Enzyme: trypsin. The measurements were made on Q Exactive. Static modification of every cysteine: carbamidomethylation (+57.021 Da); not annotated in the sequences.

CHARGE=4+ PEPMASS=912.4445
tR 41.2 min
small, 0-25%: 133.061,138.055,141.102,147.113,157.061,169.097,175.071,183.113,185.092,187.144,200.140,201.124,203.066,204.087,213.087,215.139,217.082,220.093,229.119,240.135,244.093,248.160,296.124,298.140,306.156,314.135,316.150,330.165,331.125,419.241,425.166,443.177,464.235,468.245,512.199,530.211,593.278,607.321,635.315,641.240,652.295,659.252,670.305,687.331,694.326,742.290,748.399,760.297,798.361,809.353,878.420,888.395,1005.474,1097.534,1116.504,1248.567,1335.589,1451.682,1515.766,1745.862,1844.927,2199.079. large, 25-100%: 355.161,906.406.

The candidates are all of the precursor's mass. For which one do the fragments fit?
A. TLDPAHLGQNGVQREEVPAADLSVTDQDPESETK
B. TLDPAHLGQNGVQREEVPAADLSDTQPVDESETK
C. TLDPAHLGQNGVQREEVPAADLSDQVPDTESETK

C
Matched fragment ions of the b and y series: 13 for A, 13 for B and 17 for C.

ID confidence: 0.99
Explained peaks: int(PA-28) (141.102), y1 (147.113), int(PA) (169.097), int(SD-28) (175.071), int(LS-18) (183.113), int(DP-28) (185.092), a2 (187.144), int(LS) (201.124), int(SD) (203.066), int(DP) (213.087), b2 (215.139), int(DT) (217.082), int(LD) (229.119), int(PAA) (240.135), int(DQ) (244.093), y2 (248.160), int(PDT-18) (296.124), int(DLS-18) (298.140), int(PAH) (306.156), int(PDT) (314.135), int(DLS) (316.150), b3 (330.165), int(SDQ) (331.125), int(PAAD) (355.161), int(PAHL) (419.241), int(PDTE) (443.177), y4 (464.235), int(PAADL) (468.245), int(PDTES) (530.211), y5 (593.278), a6 (607.321), b6 (635.315), int(PDTESE) (659.252), y6 (694.326), b7 (748.399), y7 (809.353), y8-18 (888.395), y8 (906.406), y9 (1005.474), y10-17 (1116.504), y11 (1248.567), y12 (1335.589), b16 (1745.862), b17 (1844.927), b21 (2199.079)